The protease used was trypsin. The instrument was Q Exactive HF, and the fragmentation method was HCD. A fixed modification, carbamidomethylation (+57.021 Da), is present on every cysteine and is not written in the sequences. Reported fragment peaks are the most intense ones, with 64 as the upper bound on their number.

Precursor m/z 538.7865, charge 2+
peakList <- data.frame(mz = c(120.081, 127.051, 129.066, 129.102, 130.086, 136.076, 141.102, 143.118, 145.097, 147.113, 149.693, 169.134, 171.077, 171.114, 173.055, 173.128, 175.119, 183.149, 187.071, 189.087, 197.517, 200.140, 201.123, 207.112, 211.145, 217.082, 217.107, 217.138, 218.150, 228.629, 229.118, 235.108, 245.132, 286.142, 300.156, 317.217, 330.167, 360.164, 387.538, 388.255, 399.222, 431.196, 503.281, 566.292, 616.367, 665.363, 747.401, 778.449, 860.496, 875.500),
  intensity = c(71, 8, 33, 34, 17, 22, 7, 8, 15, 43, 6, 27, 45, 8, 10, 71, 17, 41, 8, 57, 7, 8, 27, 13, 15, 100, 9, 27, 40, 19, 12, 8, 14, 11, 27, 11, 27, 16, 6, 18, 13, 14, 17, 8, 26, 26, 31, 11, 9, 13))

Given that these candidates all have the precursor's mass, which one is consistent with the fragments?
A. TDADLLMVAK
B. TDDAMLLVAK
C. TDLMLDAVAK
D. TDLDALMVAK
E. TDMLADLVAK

Final answer: C, TDLMLDAVAK. b and y ions with a match: 5 for A, 5 for B, 10 for C, 7 for D and 6 for E.

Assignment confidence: 99%
Fragment ions: 217.082 [b2], 189.087 [a2], 147.113 [y1], 218.150 [y2], 129.102 [y1-H2O], 747.401 [y7], 201.123 [y2-NH3], 330.167 [b3], 300.156 [internal LDA], 616.367 [y6], 388.255 [y4], 130.086 [y1-NH3], 503.281 [y5], 431.196 [internal MLDA], 399.222 [internal LDAV], 317.217 [y3], 860.496 [y8], 200.140 [y2-H2O]